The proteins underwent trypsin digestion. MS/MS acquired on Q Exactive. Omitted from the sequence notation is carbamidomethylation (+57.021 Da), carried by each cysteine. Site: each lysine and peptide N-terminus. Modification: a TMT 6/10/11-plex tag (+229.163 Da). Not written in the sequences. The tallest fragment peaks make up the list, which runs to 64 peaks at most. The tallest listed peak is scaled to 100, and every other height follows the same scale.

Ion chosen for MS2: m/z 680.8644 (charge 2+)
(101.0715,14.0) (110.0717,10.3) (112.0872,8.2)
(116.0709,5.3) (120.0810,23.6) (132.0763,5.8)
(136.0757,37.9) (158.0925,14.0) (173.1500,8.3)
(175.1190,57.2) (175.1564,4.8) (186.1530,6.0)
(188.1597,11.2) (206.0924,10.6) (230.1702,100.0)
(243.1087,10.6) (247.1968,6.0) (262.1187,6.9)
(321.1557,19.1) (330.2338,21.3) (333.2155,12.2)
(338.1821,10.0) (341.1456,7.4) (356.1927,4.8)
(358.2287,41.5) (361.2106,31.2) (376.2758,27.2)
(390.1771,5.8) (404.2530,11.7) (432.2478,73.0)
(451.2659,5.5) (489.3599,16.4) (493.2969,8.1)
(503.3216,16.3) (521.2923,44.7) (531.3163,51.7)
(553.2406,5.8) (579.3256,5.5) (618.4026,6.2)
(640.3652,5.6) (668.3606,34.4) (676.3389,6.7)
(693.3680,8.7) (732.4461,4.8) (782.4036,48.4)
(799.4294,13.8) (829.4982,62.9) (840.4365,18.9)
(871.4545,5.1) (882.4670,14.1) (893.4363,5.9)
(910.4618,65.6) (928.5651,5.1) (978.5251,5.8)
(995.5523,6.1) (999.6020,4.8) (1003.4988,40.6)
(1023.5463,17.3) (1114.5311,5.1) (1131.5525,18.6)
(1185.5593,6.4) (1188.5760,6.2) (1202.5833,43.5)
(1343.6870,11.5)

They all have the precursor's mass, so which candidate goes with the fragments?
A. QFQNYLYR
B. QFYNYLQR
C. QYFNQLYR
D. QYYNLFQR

QYFNQLYR (C). Tally of matched b and y ions: 7 for A, 7 for B, 13 for C and 5 for D.

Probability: 0.99
Assignments: 175.1190 -> y1+ | 338.1821 -> y2+ | 451.2659 -> y3+ | 579.3256 -> y4+ | 693.3680 -> y5+ | 840.4365 -> y6+ | 1003.4988 -> y7+ | 358.2287 -> b1+ | 521.2923 -> b2+ | 668.3606 -> b3+ | 782.4036 -> b4+ | 910.4618 -> b5+ | 1023.5463 -> b6+ | 158.0925 -> y1-NH3+ | 321.1557 -> y2-NH3+ | 676.3389 -> y5-NH3+ | 893.4363 -> b5-NH3+ | 330.2338 -> a1+ | 493.2969 -> a2+ | 640.3652 -> a3+ | 882.4670 -> a5+ | 995.5523 -> a6+ | 243.1087 -> int NQ | 262.1187 -> int FN | 356.1927 -> int NQL | 390.1771 -> int FNQ | 553.2406 -> int YFNQ | 101.0715 -> Imm-Q | 112.0872 -> Imm-R-NH3 | 120.0810 -> Imm-F | 136.0757 -> Imm-Y | 230.1702 -> cleaved tag